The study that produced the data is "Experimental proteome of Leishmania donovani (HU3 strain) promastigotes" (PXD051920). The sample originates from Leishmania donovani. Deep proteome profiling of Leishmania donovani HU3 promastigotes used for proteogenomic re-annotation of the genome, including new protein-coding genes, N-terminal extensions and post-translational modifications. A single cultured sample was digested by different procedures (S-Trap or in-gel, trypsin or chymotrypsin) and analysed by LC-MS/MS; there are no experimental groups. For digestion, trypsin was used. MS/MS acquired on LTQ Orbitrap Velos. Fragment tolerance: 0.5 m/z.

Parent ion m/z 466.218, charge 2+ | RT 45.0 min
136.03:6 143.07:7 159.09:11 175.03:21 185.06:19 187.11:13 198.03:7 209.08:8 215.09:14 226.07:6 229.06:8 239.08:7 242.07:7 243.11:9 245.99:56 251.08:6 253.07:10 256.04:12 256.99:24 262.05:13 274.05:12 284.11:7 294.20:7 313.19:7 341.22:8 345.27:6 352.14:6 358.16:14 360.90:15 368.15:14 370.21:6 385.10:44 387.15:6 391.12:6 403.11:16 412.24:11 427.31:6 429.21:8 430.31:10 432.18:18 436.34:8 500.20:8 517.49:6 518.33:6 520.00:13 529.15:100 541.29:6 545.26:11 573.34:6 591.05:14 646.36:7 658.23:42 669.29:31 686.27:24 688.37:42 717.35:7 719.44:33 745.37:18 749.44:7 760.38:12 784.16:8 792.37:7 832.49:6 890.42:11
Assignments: 175.03: y1, 432.18: y4, 529.15: y5, 658.23: y6, 745.37: y7, 274.05: b2, 403.11: b3, 500.20: b4, 686.27: b6, 229.06: y2-NH3, 256.04: b2-H2O, 385.10: b3-H2O, 245.99: y2 or a2
Call: WSEPADAR - very strong
Elemental formula: C40H58N12O14 | Calculated monoisotopic mass: 930.4195 Da | Matched intensity: 41% | Bond coverage: 6 of 7 | Measured neutral mass: 930.421 Da | Order not shown by the fragments: A5-D6